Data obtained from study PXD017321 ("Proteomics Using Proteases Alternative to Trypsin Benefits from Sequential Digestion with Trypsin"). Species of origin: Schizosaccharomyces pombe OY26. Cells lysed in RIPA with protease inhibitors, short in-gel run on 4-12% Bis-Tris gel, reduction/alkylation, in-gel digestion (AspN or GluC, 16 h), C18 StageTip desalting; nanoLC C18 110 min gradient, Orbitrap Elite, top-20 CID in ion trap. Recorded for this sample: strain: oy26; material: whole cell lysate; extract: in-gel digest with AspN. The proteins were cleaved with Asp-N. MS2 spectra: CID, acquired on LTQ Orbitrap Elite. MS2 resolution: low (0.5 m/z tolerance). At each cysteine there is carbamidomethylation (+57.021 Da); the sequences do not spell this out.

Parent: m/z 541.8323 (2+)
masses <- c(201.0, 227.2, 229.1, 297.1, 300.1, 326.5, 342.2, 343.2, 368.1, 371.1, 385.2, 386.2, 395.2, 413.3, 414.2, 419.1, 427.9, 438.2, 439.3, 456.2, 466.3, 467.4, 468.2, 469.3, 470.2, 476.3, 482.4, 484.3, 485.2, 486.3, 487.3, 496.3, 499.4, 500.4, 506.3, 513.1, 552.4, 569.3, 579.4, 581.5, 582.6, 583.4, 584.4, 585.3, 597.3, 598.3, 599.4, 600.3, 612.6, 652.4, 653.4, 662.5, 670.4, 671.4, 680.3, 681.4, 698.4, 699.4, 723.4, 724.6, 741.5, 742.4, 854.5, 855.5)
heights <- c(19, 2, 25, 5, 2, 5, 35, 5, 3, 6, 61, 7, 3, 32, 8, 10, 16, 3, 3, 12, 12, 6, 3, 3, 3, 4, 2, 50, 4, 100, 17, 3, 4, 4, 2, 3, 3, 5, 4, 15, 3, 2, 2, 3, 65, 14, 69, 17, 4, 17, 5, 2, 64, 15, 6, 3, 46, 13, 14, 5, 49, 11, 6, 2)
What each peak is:
ion	m/z
a2	201.0
b2	229.1
b3	342.2
y3	385.2
y3 13C	386.2
b4-H2O	395.2
b4	413.3
b4 13C	414.2
y8^2	427.9
a5	456.2
b5-H2O	466.3
b5	484.3
b5 13C	485.2
y4	486.3
y4 13C	487.3
b6-H2O	579.4
b6	597.3
b6 13C	598.3
y5	599.4
y5 13C	600.3
y6-H2O	652.4
y6	670.4
y6 13C	671.4
b7-H2O	680.3
b7-H2O 13C	681.4
b7	698.4
b7 13C	699.4
y7-H2O	723.4
y7	741.5
y7 13C	742.4
y8	854.5
y8 13C	855.5
Ranking:
  DLLAALTPRI (confidence 0.99)
PTMs: none
Precursor error: +0.5 ppm
Protein match: Probable clathrin heavy chain (chc1, Q10161)
Organism: Schizosaccharomyces pombe
Residues whose order the peaks leave open: D1-L2, P8-I10